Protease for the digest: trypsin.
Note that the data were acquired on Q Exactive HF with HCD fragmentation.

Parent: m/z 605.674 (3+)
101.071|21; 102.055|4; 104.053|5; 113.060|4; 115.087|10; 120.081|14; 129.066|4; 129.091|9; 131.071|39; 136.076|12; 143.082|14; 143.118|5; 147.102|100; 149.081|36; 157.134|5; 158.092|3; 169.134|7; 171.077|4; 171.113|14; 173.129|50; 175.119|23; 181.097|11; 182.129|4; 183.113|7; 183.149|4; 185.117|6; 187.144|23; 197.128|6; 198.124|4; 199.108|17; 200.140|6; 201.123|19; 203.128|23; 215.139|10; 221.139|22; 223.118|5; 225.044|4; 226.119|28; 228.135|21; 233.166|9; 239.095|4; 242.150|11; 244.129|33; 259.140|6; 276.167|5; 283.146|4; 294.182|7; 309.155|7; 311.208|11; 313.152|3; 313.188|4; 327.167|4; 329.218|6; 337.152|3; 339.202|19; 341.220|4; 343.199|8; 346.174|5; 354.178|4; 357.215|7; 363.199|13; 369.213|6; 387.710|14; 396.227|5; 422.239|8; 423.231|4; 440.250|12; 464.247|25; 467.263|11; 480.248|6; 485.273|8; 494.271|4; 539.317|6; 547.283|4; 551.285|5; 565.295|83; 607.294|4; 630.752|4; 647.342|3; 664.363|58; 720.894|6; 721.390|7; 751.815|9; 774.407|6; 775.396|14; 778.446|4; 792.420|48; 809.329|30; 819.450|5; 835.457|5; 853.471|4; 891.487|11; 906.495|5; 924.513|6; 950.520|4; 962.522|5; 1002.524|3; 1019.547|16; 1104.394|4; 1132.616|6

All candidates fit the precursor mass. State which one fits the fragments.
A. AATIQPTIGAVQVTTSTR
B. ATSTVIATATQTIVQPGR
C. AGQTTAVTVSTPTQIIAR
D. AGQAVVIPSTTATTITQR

Choose A, AATIQPTIGAVQVTTSTR.

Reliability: 99%
Assigned peaks: y(1) at 175.119; y(2) at 276.167; y(3) at 363.199; y(4) at 464.247; y(5) at 565.295; y(6) at 664.363; y(7) at 792.420; y(8) at 891.487; y(9) at 962.522; y(10) at 1019.547; b(2) at 143.082; b(3) at 244.129; b(4) at 357.215; b(5) at 485.273; b(9) at 853.471; b(10) at 924.513; y(1)-NH3 at 158.092; y(2)-NH3 at 259.140; y(3)-NH3 at 346.174; y(5)-H2O at 547.283; y(6)-NH3 at 647.342; y(7)-H2O at 774.407; y(7)-NH3 at 775.396; y(7)-H2O++ at 387.710; y(10)-NH3 at 1002.524; y(14)-H2O++ at 720.894; y(14)-NH3++ at 721.390; b(3)-H2O at 226.119; b(4)-H2O at 339.202; b(5)-H2O at 467.263; b(8)-H2O at 778.446; b(10)-H2O at 906.495; a(2) at 115.087; a(4) at 329.218; int. GA at 129.066; int. IG-CO at 143.118; int. IG at 171.113; int. VT-CO at 173.129; int. PT-H2O at 181.097; int. VT-H2O at 183.113; int. TI-CO at 187.144; int. TI-H2O at 197.128; int. PT at 199.108; int. VQ-CO at 200.140; int. VT at 201.123; int. TI at 215.139; int. VQ at 228.135; int. IQ at 242.150; int. QPT-H2O at 309.155; int. QPT at 327.167; int. IGAV at 341.220; int. TIQ at 343.199; int. PTIG at 369.213; int. TIQP at 440.250; int. PTIGAV at 539.317; Q immonium at 101.071